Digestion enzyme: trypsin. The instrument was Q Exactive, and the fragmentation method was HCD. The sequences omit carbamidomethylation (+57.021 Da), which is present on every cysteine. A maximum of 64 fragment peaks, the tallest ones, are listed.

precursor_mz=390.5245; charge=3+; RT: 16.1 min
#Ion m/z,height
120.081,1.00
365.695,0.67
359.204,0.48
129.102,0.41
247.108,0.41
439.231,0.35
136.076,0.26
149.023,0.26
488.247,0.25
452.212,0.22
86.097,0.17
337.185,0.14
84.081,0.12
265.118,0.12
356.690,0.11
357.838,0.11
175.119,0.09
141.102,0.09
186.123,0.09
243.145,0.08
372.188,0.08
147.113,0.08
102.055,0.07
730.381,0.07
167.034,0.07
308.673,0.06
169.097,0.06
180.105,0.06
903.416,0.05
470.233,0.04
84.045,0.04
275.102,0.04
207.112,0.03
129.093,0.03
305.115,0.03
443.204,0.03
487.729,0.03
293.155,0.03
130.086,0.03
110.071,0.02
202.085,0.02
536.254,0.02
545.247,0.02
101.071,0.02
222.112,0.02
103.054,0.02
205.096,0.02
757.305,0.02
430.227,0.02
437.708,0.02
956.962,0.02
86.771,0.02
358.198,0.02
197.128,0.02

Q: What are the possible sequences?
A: EYFGGKEPSR, very strong

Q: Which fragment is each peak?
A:
84.045,imm. E-H2O
84.081,imm. K-NH3
102.055,a1
120.081,imm. F
136.076,imm. Y
175.119,y1
180.105,y3²⁺
186.123,internal GK
205.096,internal FG
243.145,internal GGK
265.118,a2
275.102,b2-H2O
293.155,y8³⁺
308.673,y5²⁺
337.185,y6²⁺
356.690,y7-H2O²⁺
359.204,y3
365.695,y7²⁺
372.188,internal GGKE
430.227,y8-H2O²⁺
439.231,y8²⁺
470.233,y4-H2O
488.247,y4
730.381,y7